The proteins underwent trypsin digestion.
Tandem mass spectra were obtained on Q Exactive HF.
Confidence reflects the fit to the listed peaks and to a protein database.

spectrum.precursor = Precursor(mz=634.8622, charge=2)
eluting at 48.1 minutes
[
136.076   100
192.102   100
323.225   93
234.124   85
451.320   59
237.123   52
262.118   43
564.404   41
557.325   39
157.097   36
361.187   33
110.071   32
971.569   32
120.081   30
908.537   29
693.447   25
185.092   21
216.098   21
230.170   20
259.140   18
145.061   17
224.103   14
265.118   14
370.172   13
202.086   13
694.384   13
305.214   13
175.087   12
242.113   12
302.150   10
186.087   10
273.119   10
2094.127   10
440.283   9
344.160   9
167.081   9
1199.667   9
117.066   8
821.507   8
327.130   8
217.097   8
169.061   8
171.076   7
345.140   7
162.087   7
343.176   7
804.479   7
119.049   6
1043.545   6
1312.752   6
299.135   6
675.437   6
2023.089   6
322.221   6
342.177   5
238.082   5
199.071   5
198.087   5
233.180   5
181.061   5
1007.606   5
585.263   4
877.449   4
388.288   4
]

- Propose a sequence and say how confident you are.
  NFVSQELK(tmtpro)
Confidence: 0.99

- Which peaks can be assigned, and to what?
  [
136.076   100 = n/a
192.102   100 = n/a
323.225   93 = n/a
234.124   85 = a2
451.320   59 = y1
237.123   52 = n/a
262.118   43 = b2
564.404   41 = y2
557.325   39 = n/a
157.097   36 = n/a
361.187   33 = b3
110.071   32 = n/a
971.569   32 = n/a
120.081   30 = Imm-F
908.537   29 = y5
693.447   25 = y3
185.092   21 = n/a
216.098   21 = n/a
230.170   20 = n/a
259.140   18 = n/a
145.061   17 = n/a
224.103   14 = n/a
265.118   14 = n/a
370.172   13 = n/a
202.086   13 = n/a
694.384   13 = n/a
305.214   13 = tag ion
175.087   12 = n/a
242.113   12 = n/a
302.150   10 = n/a
186.087   10 = n/a
273.119   10 = n/a
2094.127   10 = n/a
440.283   9 = n/a
344.160   9 = b3-17
167.081   9 = n/a
1199.667   9 = n/a
117.066   8 = n/a
821.507   8 = y4
327.130   8 = internal-SQE-18
217.097   8 = n/a
169.061   8 = n/a
171.076   7 = n/a
345.140   7 = internal-SQE
162.087   7 = n/a
343.176   7 = b3-18
804.479   7 = y4-17
119.049   6 = n/a
1043.545   6 = n/a
1312.752   6 = n/a
299.135   6 = n/a
675.437   6 = y3-18
2023.089   6 = n/a
322.221   6 = n/a
342.177   5 = n/a
238.082   5 = n/a
199.071   5 = n/a
198.087   5 = n/a
233.180   5 = n/a
181.061   5 = n/a
1007.606   5 = y6
585.263   4 = n/a
877.449   4 = n/a
388.288   4 = n/a
]

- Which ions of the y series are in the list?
  y1, y2, y3, y4, y5 and y6.